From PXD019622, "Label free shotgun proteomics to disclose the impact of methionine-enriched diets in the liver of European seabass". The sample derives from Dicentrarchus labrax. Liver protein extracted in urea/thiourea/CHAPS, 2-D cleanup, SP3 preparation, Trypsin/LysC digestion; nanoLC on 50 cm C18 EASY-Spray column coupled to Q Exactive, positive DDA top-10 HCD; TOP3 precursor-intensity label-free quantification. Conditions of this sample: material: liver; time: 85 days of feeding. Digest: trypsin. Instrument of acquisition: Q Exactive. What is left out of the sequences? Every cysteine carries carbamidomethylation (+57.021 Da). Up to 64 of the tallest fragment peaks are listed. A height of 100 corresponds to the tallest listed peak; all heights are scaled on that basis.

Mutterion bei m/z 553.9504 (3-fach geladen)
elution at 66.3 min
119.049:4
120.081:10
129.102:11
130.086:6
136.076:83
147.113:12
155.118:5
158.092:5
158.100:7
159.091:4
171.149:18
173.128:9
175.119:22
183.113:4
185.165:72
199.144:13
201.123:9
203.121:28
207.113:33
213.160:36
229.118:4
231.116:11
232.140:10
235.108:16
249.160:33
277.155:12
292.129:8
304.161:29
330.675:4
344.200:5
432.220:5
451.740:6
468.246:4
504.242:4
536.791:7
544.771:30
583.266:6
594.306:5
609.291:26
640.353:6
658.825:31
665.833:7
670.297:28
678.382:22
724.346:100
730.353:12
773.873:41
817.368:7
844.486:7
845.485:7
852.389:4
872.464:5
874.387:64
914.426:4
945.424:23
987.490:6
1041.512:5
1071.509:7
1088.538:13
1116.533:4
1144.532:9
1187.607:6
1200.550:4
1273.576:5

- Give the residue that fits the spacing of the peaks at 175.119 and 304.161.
  Gap: 129.042 | Match: glutamate (E) | Residue mass: 129.043

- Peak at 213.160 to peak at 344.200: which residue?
  A gap of 131.040 fits methionine (M), residue mass 131.040.

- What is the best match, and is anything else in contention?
  * LVMVEGELERAEER | 0.99

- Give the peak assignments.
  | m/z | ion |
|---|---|
| 175.119 | y1 |
| 304.161 | y2 |
| 504.242 | y4 |
| 330.675 | y5 2+ |
| 451.740 | y7 2+ |
| 1088.538 | y9 |
| 544.771 | y9 2+ |
| 609.291 | y10 2+ |
| 658.825 | y11 2+ |
| 724.346 | y12 2+ |
| 773.873 | y13 2+ |
| 213.160 | b2 |
| 344.200 | b3 |
| 158.092 | y1-NH3 |
| 1071.509 | y9-NH3 |
| 1200.550 | y10-NH3 |
| 185.165 | a2 |
| 201.123 | int(VE-CO) |
| 203.121 | int(VM-CO) |
| 229.118 | int(VE) |
| 231.116 | int(VM) |
Probable second peptide in the scan: YAGFSTCFR, charge 2, m/z 554.75; its peaks: b2 235.108, b3 292.129, y4 583.266, y5 670.297, y6 817.368, y7 874.387, y8 945.424